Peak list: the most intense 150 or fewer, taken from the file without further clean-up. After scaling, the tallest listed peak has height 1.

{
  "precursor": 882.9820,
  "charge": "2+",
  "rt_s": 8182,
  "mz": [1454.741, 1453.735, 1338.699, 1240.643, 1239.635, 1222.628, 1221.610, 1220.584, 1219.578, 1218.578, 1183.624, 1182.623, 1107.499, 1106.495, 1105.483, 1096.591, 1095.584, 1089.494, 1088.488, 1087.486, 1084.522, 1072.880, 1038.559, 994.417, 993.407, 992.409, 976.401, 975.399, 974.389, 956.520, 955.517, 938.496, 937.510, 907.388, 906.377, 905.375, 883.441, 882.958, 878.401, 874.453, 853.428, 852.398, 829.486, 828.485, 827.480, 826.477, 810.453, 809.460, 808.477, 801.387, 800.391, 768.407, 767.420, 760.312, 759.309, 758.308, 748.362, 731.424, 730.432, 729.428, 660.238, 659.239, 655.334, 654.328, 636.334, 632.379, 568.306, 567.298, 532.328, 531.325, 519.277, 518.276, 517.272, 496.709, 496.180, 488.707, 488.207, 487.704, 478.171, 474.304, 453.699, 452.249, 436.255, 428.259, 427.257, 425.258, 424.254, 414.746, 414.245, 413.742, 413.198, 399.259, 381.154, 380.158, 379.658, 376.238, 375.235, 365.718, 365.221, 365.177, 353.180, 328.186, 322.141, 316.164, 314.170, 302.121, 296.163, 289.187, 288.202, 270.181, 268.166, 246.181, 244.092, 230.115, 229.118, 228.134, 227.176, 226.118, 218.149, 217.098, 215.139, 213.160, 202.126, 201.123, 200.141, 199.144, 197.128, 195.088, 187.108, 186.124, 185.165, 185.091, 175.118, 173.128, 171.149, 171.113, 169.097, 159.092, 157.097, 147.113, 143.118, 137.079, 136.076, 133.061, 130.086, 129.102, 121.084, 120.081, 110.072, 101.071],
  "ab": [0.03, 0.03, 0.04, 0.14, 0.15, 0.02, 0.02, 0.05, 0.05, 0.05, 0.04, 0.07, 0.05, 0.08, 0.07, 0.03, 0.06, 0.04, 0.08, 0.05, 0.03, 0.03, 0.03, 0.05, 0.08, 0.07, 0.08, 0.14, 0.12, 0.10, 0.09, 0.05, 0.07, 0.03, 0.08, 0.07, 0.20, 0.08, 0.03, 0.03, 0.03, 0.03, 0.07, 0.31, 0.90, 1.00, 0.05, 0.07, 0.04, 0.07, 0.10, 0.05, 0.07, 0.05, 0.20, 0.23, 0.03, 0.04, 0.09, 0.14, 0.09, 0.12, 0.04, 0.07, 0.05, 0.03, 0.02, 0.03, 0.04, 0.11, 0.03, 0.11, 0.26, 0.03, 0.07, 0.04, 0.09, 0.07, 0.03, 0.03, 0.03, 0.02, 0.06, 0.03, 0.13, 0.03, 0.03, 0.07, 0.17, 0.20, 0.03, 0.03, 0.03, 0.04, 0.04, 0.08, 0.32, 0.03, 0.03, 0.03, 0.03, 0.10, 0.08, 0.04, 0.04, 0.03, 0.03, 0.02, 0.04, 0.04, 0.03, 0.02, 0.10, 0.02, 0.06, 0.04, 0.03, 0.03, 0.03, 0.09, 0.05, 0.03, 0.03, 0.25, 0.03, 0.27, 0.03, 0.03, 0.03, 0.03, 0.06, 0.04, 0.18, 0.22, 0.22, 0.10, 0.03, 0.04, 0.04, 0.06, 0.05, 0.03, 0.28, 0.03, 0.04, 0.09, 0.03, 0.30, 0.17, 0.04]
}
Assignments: 147.113 -> y(1); 218.149 -> y(2); 289.187 -> y(3); 436.255 -> y(4); 567.298 -> y(5); 654.328 -> y(6); 767.420 -> y(7); 937.510 -> y(9); 1038.559 -> y(10); 1095.584 -> y(11); 1182.623 -> y(12); 1239.635 -> y(13); 1338.699 -> y(14); 1453.735 -> y(15); 199.144 -> b(2); 427.257 -> b(4); 129.102 -> y(1)-H2O; 130.086 -> y(1)-NH3; 200.141 -> y(2)-H2O; 201.123 -> y(2)-NH3; 1221.610 -> y(13)-H2O; 1222.628 -> y(13)-NH3; 171.149 -> a(2); 399.259 -> a(4); 874.453 -> precursor-NH3²⁺; 328.186 -> int VLD; 120.081 -> F immonium; 121.084 -> F immonium+i; 202.126 -> y(2)-NH3+i; 428.259 -> b(4)+i; 655.334 -> y(6)+i; 1096.591 -> y(11)+i; 1183.624 -> y(12)+i; 1240.643 -> y(13)+i; 1454.741 -> y(15)+i
Rank 1: VVLDVGSGTGILSMFAAK
Estimated confidence: 0.99
Monoisotopic mass: 1763.9492 Da | Share of listed intensity explained: 21% | Backbone bonds with an ion: 15 of 17 | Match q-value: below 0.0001

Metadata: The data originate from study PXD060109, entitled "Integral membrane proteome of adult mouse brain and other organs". Sample: Mus musculus. Recorded for this sample: genotype: wild type; material: forebrain; extract: integral membrane fraction (carbonate-extracted); time: adult. Cleavage enzyme: trypsin.